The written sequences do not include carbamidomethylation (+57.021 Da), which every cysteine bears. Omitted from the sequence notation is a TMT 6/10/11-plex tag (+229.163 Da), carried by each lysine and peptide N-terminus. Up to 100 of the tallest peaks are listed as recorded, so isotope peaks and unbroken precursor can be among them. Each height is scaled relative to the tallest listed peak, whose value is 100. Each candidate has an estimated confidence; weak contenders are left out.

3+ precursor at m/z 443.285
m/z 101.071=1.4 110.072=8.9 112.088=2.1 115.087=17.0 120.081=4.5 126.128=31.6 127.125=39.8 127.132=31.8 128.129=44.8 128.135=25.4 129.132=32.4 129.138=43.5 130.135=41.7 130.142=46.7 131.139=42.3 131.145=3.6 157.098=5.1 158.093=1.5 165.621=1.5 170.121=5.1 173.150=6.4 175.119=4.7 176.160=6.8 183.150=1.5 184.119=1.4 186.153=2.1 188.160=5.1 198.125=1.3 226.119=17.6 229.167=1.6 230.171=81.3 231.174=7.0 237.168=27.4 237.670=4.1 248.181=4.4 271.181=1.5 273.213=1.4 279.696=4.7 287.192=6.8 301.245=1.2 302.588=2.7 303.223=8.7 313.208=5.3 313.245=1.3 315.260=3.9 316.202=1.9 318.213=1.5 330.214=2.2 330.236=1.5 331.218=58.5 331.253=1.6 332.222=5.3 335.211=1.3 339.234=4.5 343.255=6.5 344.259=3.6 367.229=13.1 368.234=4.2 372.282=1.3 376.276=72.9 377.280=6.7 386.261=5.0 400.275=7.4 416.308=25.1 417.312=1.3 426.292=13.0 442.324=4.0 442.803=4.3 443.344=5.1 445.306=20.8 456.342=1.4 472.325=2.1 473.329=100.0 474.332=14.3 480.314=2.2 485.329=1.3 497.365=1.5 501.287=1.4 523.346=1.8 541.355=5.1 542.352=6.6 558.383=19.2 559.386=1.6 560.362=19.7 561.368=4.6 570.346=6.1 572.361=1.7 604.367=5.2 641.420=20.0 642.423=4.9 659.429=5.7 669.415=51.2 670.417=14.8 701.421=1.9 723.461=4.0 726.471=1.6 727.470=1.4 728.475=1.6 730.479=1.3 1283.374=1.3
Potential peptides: {"TLPQVSPK": "confident"}
Share of listed intensity explained: 79%; Backbone bonds with an ion: 6 of 7; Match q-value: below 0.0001; Protein: Synaptopodin 2-like protein (Synpo2l, Q8BWB1); Position in protein: 694-701
Annotation: 376.276 y1, 473.329 y2, 237.168 y2 2+, 560.362 y3, 659.429 y4, 331.218 b1, 541.355 b3, 669.415 b4, 542.352 y3-H2O, 641.420 y4-H2O, 426.292 b2-H2O, 523.346 b3-H2O, 303.223 a1, 416.308 a2, 198.125 int(PQ-CO), 226.119 int(PQ), 101.071 immonium Q, 230.171 intact tag, 126.128 tag reporter, 127.125 tag reporter, 127.132 tag reporter, 128.129 tag reporter, 128.135 tag reporter, 129.132 tag reporter, 129.138 tag reporter, 130.135 tag reporter, 130.142 tag reporter, 131.139 tag reporter, 131.145 tag reporter, 231.174 intact tag 13C, 237.670 y2 2+ 13C, 332.222 b1 13C, 377.280 y1 13C, 417.312 a2 13C, 474.332 y2 13C, 561.368 y3 13C, 642.423 y4-H2O 13C, 670.417 b4 13C

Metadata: This one is from Mus musculus. Recorded for this sample: material: skeletal muscle. The proteins underwent trypsin digestion. Instrument: Q Exactive HF.